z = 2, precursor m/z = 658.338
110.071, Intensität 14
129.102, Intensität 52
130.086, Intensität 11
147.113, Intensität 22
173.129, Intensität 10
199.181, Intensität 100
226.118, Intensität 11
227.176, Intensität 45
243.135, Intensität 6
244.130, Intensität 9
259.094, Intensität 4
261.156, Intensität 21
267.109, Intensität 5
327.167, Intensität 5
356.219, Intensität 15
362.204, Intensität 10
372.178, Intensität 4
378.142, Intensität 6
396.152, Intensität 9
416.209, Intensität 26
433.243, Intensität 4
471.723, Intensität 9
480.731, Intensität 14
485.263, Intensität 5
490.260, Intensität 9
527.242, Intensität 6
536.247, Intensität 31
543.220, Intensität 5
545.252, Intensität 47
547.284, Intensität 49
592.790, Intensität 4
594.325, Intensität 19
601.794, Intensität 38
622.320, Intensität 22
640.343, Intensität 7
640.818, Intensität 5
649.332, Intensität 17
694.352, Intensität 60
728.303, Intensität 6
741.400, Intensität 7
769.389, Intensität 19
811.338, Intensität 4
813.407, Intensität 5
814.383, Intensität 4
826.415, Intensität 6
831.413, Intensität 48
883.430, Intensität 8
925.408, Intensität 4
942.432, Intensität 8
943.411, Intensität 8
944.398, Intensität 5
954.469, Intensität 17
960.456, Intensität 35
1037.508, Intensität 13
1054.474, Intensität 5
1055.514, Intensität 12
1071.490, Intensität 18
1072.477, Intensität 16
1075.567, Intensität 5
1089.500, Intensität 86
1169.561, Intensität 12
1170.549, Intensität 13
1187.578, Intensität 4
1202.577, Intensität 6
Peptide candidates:
- LIEEHFGGATNK, 99%
Molecular formula: C58H90N16O19
Monoisotopic mass: 1314.6568 Da
Matched intensity: 90%
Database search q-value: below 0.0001
Protein: Cupin 2 conserved barrel domain protein (Celly_2194, F0RF40)
Location: 21-32
Species: Cellulophaga lytica
Measured neutral mass: 1314.661 Da
Residues whose order the peaks leave open: none
Identified fragments: 147.113 is y1 | 261.156 is y2 | 362.204 is y3 | 433.243 is y4 | 490.260 is y5 | 547.284 is y6 | 694.352 is y7 | 831.413 is y8 | 416.209 is y8++ | 960.456 is y9 | 480.731 is y9++ | 1089.500 is y10 | 545.252 is y10++ | 1202.577 is y11 | 601.794 is y11++ | 227.176 is b2 | 356.219 is b3 | 485.263 is b4 | 622.320 is b5 | 769.389 is b6 | 826.415 is b7 | 883.430 is b8 | 954.469 is b9 | 1055.514 is b10 | 1169.561 is b11 | 129.102 is y1-H2O | 130.086 is y1-NH3 | 244.130 is y2-NH3 | 813.407 is y8-H2O | 814.383 is y8-NH3 | 471.723 is y9-H2O++ | 1071.490 is y10-H2O | 1072.477 is y10-NH3 | 536.247 is y10-H2O++ | 592.790 is y11-H2O++ | 1037.508 is b10-H2O | 199.181 is a2 | 594.325 is a5 | 649.332 is precursor-H2O++ | 243.135 is internal IE | 259.094 is internal EE | 267.109 is internal EH | 372.178 is internal IEE | 378.142 is internal EEH-H2O | 396.152 is internal EEH | 543.220 is internal EEHF | 110.071 is immonium H

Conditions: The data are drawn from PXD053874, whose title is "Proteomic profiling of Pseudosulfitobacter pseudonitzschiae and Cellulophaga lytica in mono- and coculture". The study covers Cellulophaga lytica and Pseudosulfitobacter pseudonitzschiae. Sample conditions: material: cells from agar colonies; medium: RMAR agar (1.2% agar). Digested with trypsin. Note that the data were acquired on Orbitrap Exploris 480 with HCD fragmentation.